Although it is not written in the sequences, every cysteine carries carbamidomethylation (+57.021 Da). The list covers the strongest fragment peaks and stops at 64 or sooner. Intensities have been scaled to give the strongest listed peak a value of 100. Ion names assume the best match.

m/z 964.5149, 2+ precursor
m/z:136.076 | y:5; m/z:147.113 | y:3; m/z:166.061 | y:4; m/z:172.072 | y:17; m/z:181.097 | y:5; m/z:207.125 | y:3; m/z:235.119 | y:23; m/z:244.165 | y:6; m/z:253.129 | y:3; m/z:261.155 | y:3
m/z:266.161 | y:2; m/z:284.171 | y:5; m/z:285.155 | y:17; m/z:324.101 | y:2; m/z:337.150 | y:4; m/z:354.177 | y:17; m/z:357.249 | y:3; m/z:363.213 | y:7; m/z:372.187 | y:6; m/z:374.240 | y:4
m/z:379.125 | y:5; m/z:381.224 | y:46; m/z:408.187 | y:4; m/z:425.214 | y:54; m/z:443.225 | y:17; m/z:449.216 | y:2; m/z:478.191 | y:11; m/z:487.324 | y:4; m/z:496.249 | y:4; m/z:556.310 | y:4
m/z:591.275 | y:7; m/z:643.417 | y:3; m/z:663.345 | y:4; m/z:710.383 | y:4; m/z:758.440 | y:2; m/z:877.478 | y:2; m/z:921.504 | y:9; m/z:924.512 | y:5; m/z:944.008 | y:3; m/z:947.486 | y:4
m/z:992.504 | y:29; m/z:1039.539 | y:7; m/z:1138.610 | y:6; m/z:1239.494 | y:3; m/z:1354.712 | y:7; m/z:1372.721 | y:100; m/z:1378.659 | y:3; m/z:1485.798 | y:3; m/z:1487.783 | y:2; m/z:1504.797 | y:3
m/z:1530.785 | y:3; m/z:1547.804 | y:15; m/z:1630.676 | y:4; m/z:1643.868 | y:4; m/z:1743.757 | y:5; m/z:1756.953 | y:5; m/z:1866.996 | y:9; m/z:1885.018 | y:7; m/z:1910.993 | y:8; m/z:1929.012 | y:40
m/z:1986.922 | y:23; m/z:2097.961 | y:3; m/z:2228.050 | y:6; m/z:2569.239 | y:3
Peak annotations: 147.113 y1 | 284.171 y2 | 381.224 y3 | 496.249 y4 | 710.383 y6 | 924.512 y8 | 1039.539 y9 | 1138.610 y10 | 1372.721 y12 | 1485.798 y13 | 1643.868 y15 | 1756.953 y16 | 172.072 b1 | 285.155 b2 | 372.187 b3 | 443.225 b4 | 556.310 b5 | 1547.804 b14 | 266.161 y2-H2O | 363.213 y3-H2O | 1354.712 y12-H2O | 354.177 b3-H2O | 425.214 b4-H2O | 1530.785 b14-NH3 | 207.125 int PH-CO | 235.119 int PH | 449.216 int PHVD | 663.345 int PHVDTI
Assignment: (+43.01)-QLSAIPHVDTITIDPHK
Probability: 90%
Formula: C85H138N24O27 | Neutral mass: 1927.015 Da | Stretches of unproven order: P6-H7, T10-I11, T12-I13

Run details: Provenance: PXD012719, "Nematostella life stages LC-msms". Biological source: Nematostella vectensis. The protein sample was treated with trypsin for digestion. Acquired on Q Exactive. Multiply charged fragments may be listed at their singly charged m/z, since the data were charge-deconvoluted.